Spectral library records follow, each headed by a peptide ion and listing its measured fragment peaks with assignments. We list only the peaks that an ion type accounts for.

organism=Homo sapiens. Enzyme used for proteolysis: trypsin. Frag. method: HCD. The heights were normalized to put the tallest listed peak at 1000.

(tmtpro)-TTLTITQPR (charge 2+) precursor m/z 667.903
    [255.145 1000] "y2-NH3"
    [721.443 826] "b4"
    [272.171 605] "y2"
    [175.119 504] "y1"
    [929.542 502] "y8"
    [507.311 444] "b2"
    [620.395 422] "b3"
    [305.217 406] "intact tag"
    [703.433 370] "b4-H2O"
    [715.409 293] "y6"
    [935.575 291] "b6"
    [834.529 285] "b5"
    [614.362 257] "y5"
    [400.230 256] "y3"
    [501.277 238] "y4"
    [158.092 224] "y1-NH3"
    [917.563 207] "b6-H2O"
    [658.897 193] "precursor-H2O++"
    [828.494 191] "y7"
    [602.382 185] "b3-H2O"
    [406.264 179] "b1"
    [112.087 169] "immonium R-NH3"
    [1063.639 157] "b7"
How sure: 99%

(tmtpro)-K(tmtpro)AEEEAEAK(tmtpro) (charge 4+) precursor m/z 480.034
    [598.345 1000] "b5++"
    [451.320 769] "y1"
    [533.824 615] "b4++"
    [522.358 556] "y2"
    [469.304 334] "b3++"
    [633.866 231] "b6++"
    [404.780 206] "b2++"
    [201.087 160] "int. AE"
    [651.406 138] "y3"
    [369.264 109] "b1++"
    [305.215 100] "intact tag"
How sure: 99%

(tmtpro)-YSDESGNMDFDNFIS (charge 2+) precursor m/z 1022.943
    [120.081 1000] "immonium F"
    [1057.476 749] "b7"
    [799.380 686] "b4"
    [670.338 594] "b3"
    [1303.543 455] "b9"
    [886.412 404] "b5"
    [943.433 385] "b6"
    [468.279 349] "b1"
    [377.145 252] "int. FDN"
    [235.107 251] "int. DF-CO"
    [263.103 227] "int. DF"
    [230.077 203] "int. DN"
    [1188.516 186] "b8"
    [555.311 165] "b2"
    [233.164 150] "int. FI-CO"
    [234.124 135] "int. NF-CO"
    [262.118 130] "int. NF"
    [1029.483 123] "a7"
    [771.384 121] "a4"
    [1286.519 115] "b9-NH3"
    [925.423 111] "b6-H2O"
    [868.402 100] "b5-H2O"
    [1040.455 93] "b7-NH3"
    [524.212 91] "int. FDNF"
    [247.075 90] "int. MD"
    [440.284 85] "a1"
    [1565.635 82] "b11"
    [463.216 82] "y4-NH3"
    [1039.465 78] "b7-H2O"
    [259.104 77] "int. SGN"
    [858.416 75] "a5"
    [305.215 74] "intact tag"
    [1160.521 65] "a8"
    [172.071 62] "int. GN"
    [509.168 56] "int. MDFD"
    [361.119 53] "int. NMD"
    [219.134 52] "y2"
    [1285.530 51] "b9-H2O"
    [246.091 50] "int. NM"
    [492.173 44] "int. DFDN"
    [261.160 42] "int. FI"
    [418.140 40] "int. GNMD"
How sure: 99%